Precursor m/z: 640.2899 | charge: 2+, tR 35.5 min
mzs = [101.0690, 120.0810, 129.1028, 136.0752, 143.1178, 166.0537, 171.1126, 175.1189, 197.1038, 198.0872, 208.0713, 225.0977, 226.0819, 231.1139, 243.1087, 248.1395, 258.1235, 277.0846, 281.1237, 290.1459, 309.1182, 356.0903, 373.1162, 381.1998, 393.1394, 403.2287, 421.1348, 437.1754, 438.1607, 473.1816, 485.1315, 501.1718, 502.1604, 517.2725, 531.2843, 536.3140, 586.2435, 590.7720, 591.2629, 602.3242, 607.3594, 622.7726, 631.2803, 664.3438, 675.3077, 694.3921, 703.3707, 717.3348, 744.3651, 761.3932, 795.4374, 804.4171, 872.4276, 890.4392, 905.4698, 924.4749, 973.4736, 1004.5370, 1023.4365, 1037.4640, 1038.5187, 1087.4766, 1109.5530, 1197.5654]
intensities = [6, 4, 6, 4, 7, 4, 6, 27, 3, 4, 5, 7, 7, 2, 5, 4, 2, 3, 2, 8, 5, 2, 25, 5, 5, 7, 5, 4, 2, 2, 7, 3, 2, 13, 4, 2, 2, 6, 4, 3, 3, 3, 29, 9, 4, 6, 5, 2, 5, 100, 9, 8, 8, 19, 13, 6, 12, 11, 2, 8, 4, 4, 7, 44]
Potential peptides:
* QNM(ox)EPFNLDR (confidence 99%)
Modifications: oxidation on M3; Formula: C53H82N16O19S; Calculated monoisotopic mass: 1278.5663 Da; Mass error: -0.8 ppm; Matched intensity: 58%; Backbone bonds with an ion: 8 of 9; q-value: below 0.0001; Source protein: Amine oxidase domain-containing protein (SMACR_05649, A0A8S8ZDI6); Protein positions: 307-316; Taxon: Sordaria macrospora; Order not shown by the fragments: Q1-N2
Labelled peaks:
* 761.3932 = y6
* 631.2803 = precursor-H2O 2+
* 175.1189 = y1
* 373.1162 = b3-NH3
* 890.4392 = y7
* 517.2725 = y4
* 973.4736 = y8-CH4SO
* 664.3438 = y5
* 290.1459 = y2
* 1037.4640 = y8
* 872.4276 = y7-H2O
* 403.2287 = y3
* 225.0977 = b2-H2O
* 226.0819 = b2-NH3
* 101.0690 = a1
* 381.1998 = y6 2+
* 744.3651 = y6-NH3
* 243.1087 = b2
* 120.0810 = F immonium
* 277.0846 = int. M(ox)E
* 501.1718 = b4-H2O
* 502.1604 = b4-NH3
Likely interfering peptide: QFVTTSVNVER [z=2] - y6 703.3707, y7 804.4171, y8 905.4698, y9 1004.5370

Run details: Sample source (organism): Sordaria macrospora. Sample details: strain: R19027 (wild type); genotype: wild type; genome: PRJNA391581; material: mycelium; time: 7 days; medium: BMM liquid medium; method: trypsin digestion, pH 8. Proteins were cut into peptides with trypsin.